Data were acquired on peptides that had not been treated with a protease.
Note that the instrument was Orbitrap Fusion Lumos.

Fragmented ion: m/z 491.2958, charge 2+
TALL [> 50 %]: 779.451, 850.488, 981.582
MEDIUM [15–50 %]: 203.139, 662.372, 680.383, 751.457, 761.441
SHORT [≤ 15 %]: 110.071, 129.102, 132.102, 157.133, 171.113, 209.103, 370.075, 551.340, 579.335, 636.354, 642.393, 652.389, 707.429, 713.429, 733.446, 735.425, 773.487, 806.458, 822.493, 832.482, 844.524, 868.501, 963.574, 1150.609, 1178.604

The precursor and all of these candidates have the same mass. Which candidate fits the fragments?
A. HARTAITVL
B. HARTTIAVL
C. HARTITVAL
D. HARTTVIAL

Choice C, HARTITVAL.

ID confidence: 99%
Matched peaks:
132.102  y1
203.139  y2
773.487  y7
844.524  y8
209.103  b2
579.335  b5
680.383  b6
779.451  b7
850.488  b8
662.372  b6-H2O
761.441  b7-H2O
832.482  b8-H2O
551.340  a5
652.389  a6
751.457  a7
822.493  a8
981.582  p
171.113  int(VA)
110.071  imm(H)